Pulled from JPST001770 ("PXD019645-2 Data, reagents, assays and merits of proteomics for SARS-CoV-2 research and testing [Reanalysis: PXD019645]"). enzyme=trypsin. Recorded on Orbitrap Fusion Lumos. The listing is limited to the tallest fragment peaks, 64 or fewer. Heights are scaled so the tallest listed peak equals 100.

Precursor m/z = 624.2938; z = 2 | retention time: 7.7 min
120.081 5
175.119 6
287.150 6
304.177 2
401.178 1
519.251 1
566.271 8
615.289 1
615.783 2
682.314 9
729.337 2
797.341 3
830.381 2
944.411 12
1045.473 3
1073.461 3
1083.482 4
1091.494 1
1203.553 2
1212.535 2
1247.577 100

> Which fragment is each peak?
1247.577 -> prec, 682.314 -> y5, 566.271 -> b4, 175.119 -> y1, 287.150 -> b2-NH3, 120.081 -> immonium F, 1083.482 -> y8-NH3, 1073.461 -> b8, 797.341 -> y6, 1045.473 -> a8, 615.783 -> prec-NH3++, 729.337 -> b5, 304.177 -> b2, 830.381 -> b6, 519.251 -> y4, 615.289 -> prec-H2O++, 401.178 -> y3-NH3

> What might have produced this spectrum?
FRFDYTNER (prob. 99%)

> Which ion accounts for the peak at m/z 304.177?
The signal at m/z 304.177 is annotated b2: the first 2 residues (FR), charge 1+.

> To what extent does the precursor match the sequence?
Since the calculated m/z is 624.2938, the error works out to 0.0 ppm.

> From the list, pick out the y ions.
y1, y4, y5 and y6.

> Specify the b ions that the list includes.
b2, b4, b5, b6 and b8.